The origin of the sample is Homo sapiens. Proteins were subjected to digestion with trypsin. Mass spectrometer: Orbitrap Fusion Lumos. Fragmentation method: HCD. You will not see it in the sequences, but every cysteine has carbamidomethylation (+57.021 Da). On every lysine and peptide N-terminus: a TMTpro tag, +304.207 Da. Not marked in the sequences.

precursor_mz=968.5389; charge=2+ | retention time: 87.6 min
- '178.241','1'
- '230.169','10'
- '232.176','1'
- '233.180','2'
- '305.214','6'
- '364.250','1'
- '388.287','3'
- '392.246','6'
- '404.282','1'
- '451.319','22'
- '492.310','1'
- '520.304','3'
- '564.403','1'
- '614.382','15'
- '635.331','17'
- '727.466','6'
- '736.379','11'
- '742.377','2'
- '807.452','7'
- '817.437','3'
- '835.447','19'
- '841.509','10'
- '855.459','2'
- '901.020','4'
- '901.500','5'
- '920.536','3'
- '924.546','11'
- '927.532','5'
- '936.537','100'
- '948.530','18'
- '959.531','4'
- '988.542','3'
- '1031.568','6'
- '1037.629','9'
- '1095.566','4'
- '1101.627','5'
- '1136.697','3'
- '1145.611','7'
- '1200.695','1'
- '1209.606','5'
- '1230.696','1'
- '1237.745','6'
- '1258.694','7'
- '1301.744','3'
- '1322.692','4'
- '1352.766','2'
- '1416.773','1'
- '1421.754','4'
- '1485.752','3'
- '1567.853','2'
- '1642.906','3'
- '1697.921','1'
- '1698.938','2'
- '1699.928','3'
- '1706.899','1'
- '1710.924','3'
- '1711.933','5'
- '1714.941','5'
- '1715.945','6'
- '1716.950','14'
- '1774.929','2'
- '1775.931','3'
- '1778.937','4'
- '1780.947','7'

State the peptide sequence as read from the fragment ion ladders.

The precursor at m/z 968.5389 with charge 2+ has a neutral mass of 1935.063 Da.

y series, C-terminal end first, starting from the mass of water plus a proton (19.018):
y1 451.319: +432.301 = K(+304.21)
y2 614.382: +163.063 = Y
y3 727.466: +113.084 = L/I
y4 841.509: +114.043 = N
y5 988.542: +147.033 = M(+15.99)
y6 1101.627: +113.085 = L/I
y7 1200.695: +99.068 = V
y8 1301.744: +101.049 = T
y9 1416.773: +115.029 = D
Delta mass, final y ion to intact peptide (MH+): 519.30 = a gap that fits N + T, or Q + S, after taking off the terminal +304.21 (order open)

The b-ion series, read from the N-terminus, with a start of 1.007 (one proton):
b1 392.246: +391.239 = S with the terminal +304.21
b2 520.304: +128.058 = Q
b3 635.331: +115.027 = D
b4 736.379: +101.048 = T
b5 835.447: +99.068 = V
b6 948.530: +113.083 = L/I
b7 1095.566: +147.036 = M(+15.99)
b8 1209.606: +114.040 = N
b9 1322.692: +113.086 = L/I
b10 1485.752: +163.060 = Y
From the final b ion to the whole peptide (MH+ minus water): 432.31 = K(+304.21)

The peptide matched here is SQDTVLM[Oxidation]NLYK; its mass is calculated as 1935.063 Da. The mass differences alone cannot distinguish L from I.

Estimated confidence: 99%
Fragment matches:
precursor-64^2+: 936.54
y1: 451.32
b5: 835.45
b6: 948.53
b3: 635.33
y2: 614.38
y5-64: 924.55
b4: 736.38
y4: 841.51
y6-64: 1037.63
b8-64: 1145.61
b9-64: 1258.69
a5: 807.45
tag ion: 305.21
y3: 727.47
y8-64: 1237.75
b7-64: 1031.57
b1: 392.25
y6: 1101.63
b8: 1209.61
precursor-18^2+: 959.53
b10-64: 1421.75
b9: 1322.69
b7: 1095.57
y8: 1301.74
y5: 988.54
b10: 1485.75
b2: 520.30
b5-18: 817.44
a6: 920.54
y7-64: 1136.70
y9-64: 1352.77
a1: 364.25
y9: 1416.77
y7: 1200.70
a2: 492.31